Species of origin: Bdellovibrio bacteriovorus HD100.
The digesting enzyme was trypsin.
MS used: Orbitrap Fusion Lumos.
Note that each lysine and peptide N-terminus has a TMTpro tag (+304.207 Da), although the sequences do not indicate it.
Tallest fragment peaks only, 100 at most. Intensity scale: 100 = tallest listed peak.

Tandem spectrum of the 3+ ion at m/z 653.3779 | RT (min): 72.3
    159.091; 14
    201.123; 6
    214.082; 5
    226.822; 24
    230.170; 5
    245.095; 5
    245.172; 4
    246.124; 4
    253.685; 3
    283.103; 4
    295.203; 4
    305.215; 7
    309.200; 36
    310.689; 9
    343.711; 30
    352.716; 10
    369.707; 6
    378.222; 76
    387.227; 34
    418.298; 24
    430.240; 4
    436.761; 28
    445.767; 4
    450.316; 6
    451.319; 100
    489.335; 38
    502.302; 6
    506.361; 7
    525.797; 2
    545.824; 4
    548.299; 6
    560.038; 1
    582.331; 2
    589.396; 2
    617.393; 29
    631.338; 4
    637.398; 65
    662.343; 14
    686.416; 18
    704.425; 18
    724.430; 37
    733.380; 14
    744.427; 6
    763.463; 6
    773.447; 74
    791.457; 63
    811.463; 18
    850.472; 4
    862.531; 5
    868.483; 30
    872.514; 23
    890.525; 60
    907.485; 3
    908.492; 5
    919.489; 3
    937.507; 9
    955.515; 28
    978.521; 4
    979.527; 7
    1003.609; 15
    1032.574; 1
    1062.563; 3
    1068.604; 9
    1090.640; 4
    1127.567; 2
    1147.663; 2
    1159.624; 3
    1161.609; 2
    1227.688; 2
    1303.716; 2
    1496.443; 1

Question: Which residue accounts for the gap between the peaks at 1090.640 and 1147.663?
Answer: The match is glycine (G): gap 57.023, residue mass 57.021.

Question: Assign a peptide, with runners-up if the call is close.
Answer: LAQSSVLSGSSWK (0.99)

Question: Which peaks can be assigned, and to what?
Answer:
159.09  immonium W
201.12  internal-LS
305.22  intact tag
310.69  y2-NH3++
418.30  b1
451.32  y1
489.34  b2
525.80  y7-H2O++
589.40  a3
617.39  b3
637.40  y2
686.42  b4-H2O
704.43  b4
724.43  y3
763.46  a5
773.45  b5-H2O
791.46  b5
811.46  y4
850.47  y5-H2O
862.53  a6
868.48  y5
872.51  b6-H2O
890.53  b6
937.51  y6-H2O
955.52  y6
1003.61  b7
1068.60  y7
1090.64  b8
1147.66  b9
1303.72  b11-H2O

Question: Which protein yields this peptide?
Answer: ASP external chaperone domain-containing protein (Bd0375, Q6MQT5), residues 100 to 112.

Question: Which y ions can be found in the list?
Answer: y1, y2, y3, y4, y5, y6 and y7.

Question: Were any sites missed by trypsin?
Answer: No site was missed.